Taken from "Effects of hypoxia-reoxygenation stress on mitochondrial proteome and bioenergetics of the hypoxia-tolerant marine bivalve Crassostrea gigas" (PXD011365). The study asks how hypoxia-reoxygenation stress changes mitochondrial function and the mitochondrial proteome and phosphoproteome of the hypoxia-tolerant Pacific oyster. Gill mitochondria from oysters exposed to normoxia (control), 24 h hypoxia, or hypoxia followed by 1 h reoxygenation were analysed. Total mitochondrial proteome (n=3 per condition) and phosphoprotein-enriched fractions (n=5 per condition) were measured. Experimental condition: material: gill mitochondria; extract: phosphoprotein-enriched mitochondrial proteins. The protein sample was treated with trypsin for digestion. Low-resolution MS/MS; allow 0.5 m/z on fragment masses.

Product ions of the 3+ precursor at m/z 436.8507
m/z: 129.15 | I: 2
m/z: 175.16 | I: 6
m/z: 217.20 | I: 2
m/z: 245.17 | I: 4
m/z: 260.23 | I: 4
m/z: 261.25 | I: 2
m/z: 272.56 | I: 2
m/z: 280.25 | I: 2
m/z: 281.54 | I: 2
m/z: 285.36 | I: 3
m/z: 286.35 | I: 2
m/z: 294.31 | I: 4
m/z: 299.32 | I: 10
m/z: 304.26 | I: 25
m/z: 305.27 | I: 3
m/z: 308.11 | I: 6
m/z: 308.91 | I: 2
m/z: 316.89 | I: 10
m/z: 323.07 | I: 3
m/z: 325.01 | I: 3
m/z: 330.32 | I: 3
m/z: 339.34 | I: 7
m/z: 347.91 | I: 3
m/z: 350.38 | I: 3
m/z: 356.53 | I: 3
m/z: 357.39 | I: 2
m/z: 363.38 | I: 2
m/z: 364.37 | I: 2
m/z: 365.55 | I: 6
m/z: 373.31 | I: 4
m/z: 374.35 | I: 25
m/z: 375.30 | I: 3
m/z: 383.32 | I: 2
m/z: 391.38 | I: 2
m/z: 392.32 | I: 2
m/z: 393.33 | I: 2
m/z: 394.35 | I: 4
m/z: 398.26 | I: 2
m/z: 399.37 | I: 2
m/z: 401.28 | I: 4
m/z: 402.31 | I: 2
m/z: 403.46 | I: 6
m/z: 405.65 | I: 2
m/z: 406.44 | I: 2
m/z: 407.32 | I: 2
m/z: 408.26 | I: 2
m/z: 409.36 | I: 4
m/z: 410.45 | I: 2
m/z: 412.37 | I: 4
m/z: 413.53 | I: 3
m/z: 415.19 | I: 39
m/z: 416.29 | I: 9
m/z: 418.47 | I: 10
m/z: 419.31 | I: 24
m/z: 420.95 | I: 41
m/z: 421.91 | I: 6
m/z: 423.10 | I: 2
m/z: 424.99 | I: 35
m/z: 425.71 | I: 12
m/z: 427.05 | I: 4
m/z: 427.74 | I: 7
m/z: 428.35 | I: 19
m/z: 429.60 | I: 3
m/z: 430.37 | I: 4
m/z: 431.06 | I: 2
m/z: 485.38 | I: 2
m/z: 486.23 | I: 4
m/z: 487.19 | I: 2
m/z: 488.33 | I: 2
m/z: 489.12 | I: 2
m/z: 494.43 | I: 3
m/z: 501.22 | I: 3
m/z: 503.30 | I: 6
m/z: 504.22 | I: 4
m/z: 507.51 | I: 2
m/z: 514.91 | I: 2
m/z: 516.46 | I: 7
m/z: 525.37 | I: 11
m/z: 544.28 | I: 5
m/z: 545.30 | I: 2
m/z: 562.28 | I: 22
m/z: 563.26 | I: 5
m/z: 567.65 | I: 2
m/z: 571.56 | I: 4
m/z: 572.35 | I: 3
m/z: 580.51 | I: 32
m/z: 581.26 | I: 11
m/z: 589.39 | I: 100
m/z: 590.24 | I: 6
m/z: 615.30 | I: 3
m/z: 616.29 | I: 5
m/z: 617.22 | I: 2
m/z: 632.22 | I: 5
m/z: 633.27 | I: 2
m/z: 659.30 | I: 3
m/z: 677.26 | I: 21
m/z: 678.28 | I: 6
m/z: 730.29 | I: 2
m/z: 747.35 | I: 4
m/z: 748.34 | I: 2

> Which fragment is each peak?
{"175.16": "y1", "304.26": "y2", "562.28": "y4", "677.26": "y5", "525.37": "y8(2+)", "589.39": "y9(2+)", "260.23": "b2", "632.22": "b5", "316.89": "b5(2+)", "747.35": "b6", "374.35": "b6(2+)", "415.19": "y3-H2O", "580.51": "y9-H2O(2+)", "416.29": "y3-H2O+i", "563.26": "y4+i", "633.27": "b5+i", "678.28": "y5+i", "748.34": "b6+i"}

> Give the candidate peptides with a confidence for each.
* MKDEQDEEER (confidence 0.99)

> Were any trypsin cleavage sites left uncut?
Missed cleavages: 1; C-terminal to K2.

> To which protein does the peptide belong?
Calreticulin (A0A8W8KPL5), residues 385 to 394; number of other genes with the same peptide: 3.

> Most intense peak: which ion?
m/z 589.39 is identified as y9(2+), representing the last 9 residues (KDEQDEEER), charge 2+.